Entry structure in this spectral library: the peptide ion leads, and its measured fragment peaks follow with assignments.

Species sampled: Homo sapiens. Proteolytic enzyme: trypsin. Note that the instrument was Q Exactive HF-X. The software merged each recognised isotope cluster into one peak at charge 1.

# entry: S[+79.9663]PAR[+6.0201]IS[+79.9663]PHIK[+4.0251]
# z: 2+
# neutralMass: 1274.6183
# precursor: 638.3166
mass/charge  Abund  annotation
227.067  851
235.120  599
244.094  414
262.142  270
264.223  826  y2
270.145  422
312.252  266
313.260  1621
355.126  865
383.936  294
408.733  937
465.276  383
484.165  487
485.310  625
488.738  329
498.338  1800  y4
507.277  398
513.326  439  b5-H3PO4
524.287  271
556.821  526
574.824  829
579.810  376
582.347  1452
598.396  597
662.321  325
680.324  799  b6-H3PO4
697.307  299
713.421  566
788.465  433
816.467  475
829.384  353
834.472  801
842.452  329
886.444  933
890.490  1017
892.456  318
898.483  423
901.551  297
907.446  352
914.436  2729  b8-H3PO4
947.554  543
959.514  1009
993.515  428
995.531  279
999.529  727
1008.458  295
1010.656  1645  y9-H3PO4
1027.514  893  b9-H3PO4
1029.537  447
1061.662  1076
1079.677  8095
1090.566  2256
1097.687  2046
1108.630  1593  y9
1127.599  2549
1141.622  389
1159.636  3220
1177.651  9999
1195.638  400
1216.535  295
1257.615  1109
1259.715  267
1275.625  1589  p
1570.828  370
Certainty: 0.99

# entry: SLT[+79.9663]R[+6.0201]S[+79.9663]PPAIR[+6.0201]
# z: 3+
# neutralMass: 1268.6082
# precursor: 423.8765
mass/charge  Abund  annotation
201.124  1140  b2
231.662  636  y4++
234.188  2143
258.156  879
265.174  328
266.178  427
277.198  321  y2-NH3
280.188  945  y5++
283.679  385
294.224  1355  y2
297.677  1047
332.666  288
341.673  844
358.560  1005
363.941  636
364.938  809
365.261  3506  y3
384.246  855
395.760  396  y7-H3PO4++
413.168  701
428.274  467
428.762  482
429.264  690
436.776  587
446.283  980  b4-H3PO4
461.310  347
462.314  8202  y4
485.788  531
493.317  407
500.265  615
515.305  2129
542.809  438  y9-H3PO4++
559.366  2326  y5
584.362  4333
585.576  321
588.667  327
612.358  3938
612.363  427
613.278  717  b5-H3PO4
873.546  9999
901.547  2190
971.527  3049  y8-H3PO4
986.633  4663
Certainty: 0.98

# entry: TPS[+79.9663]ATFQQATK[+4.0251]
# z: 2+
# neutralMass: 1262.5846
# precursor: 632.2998
mass/charge  Abund  annotation
200.110  406
234.175  735  y2-H2O
238.119  804
250.119  1207
252.187  2467  y2
257.126  475  int QQ
268.130  1925  b3-H3PO4
276.134  543  int FQ
282.109  859
318.155  958
321.155  867
323.222  2062  y3
339.167  1611  b4-H3PO4
361.187  488
366.106  460  b3
404.196  635  int FQQ
419.132  565  b4-H2O
434.255  572  y4-NH3
440.744  464  y8-H2O++
451.284  1500  y4
466.741  500
476.248  458
483.755  700
484.259  5039  y9-H3PO4++
489.252  638
517.237  615
520.181  1086  b5-H2O
526.771  467
534.231  1461
561.325  492  y5-H2O
562.316  690  y5-NH3
565.794  401
574.309  1372
579.343  1794  y5
655.314  449
697.333  548
716.337  617
726.410  3247  y6
784.408  458
799.373  484
810.431  541  y7-NH3
813.391  424
817.391  512
826.444  784
827.458  4968  y7
885.456  1233
897.482  463
898.489  3911  y8
923.477  506
949.498  2646
966.510  954
967.515  8173  y9-H3PO4
977.499  1664
994.504  864
995.286  478
995.510  9999
1047.500  463  y9-H2O
1064.528  521
1064.573  2934  y10-H3PO4
1065.496  2502  y9
1144.534  800  y10-H2O
1162.545  5595  y10
1165.612  3996
1245.580  1335
Certainty: 0.99

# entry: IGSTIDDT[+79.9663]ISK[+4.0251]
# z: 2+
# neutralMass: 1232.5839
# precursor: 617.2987
mass/charge  Abund  annotation
226.120  1208
228.100  669
238.173  1396  y2
240.135  619  b3-H2O
253.108  674
254.160  737
258.146  1067  b3
282.181  958
289.160  821
323.136  967
323.174  724
341.184  1368  b4-H2O
351.255  745  y3
366.175  763
367.179  1449
391.277  1186
427.184  1082
434.292  1626  y4-H3PO4
454.695  887
461.211  652
465.249  708
519.289  2946
523.398  9999
538.334  1033
549.320  2207  y5-H3PO4
576.239  1083
600.313  685
612.296  778
638.424  991
639.430  2173
647.300  868  y5
664.348  4079  y6-H3PO4
672.298  743
741.347  628
751.510  718
752.512  1560
753.518  1983
762.323  3401  y6
777.431  2317  y7-H3PO4
785.370  1121  b8-H3PO4
792.340  604
805.346  616
875.412  2783  y7
878.481  1217  y8-H3PO4
880.574  909
881.570  1927
908.383  3149
965.514  2020  y9-H3PO4
976.459  1451  y8
978.626  2549
1004.519  1772
1022.533  6518  y10-H3PO4
1063.486  1579  y9
1081.619  666
1099.645  5253
1102.499  829  y10-H2O
1104.671  3017
1116.666  2810
1120.512  3879  y10
1134.683  5151
1221.569  864
1466.647  944
1494.645  655
1650.762  944
Certainty: 0.95
Other contenders: IGSTIDDTIS[+79.9663]K[+4.0251], 0.05